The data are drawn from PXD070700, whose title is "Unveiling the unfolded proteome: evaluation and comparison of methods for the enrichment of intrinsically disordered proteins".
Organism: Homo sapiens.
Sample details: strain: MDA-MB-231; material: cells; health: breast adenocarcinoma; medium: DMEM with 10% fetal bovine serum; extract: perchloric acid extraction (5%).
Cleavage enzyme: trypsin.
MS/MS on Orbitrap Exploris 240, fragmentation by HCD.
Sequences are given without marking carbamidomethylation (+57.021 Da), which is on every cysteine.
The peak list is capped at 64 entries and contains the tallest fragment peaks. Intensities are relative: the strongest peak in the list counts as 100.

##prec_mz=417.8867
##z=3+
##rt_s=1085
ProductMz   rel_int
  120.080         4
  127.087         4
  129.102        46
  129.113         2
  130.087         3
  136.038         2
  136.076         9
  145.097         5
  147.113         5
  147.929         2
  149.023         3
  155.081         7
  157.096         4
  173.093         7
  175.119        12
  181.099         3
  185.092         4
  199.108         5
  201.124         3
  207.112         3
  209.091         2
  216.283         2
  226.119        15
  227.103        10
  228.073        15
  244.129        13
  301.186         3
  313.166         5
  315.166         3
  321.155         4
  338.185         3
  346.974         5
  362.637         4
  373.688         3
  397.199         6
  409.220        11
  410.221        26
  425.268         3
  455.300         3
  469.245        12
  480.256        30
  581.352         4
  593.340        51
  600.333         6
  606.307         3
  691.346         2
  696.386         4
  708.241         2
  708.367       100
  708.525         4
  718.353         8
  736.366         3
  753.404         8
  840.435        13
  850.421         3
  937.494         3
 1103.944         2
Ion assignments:
ion	m/z
y1 +R	175.119
y3 +HL	425.268
y5 +GV	581.352
y6 +N[Deamidated]	696.386
y7 +G	753.404
y8 +S	840.435
y9 +P	937.494
y9²⁺	469.245
b2 +AT	173.093
b3 +A	244.129
b4 +A	315.166
y7-NH3	736.366
b2-H2O	155.081
b3-H2O	226.119
a2	145.097
imm R	129.113
ID: ATAAPSGN[Deamidated]GVHLR - 98%
Molecular formula: C52H86N18O18; Calculated mass: 1250.6367 Da; Precursor error: +1.2 ppm; Explained intensity: 22%; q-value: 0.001; From protein: NF-X1-type zinc finger protein NFXL1 (NFXL1, Q6ZNB6); Protein positions: 19-31; Taxon: Homo sapiens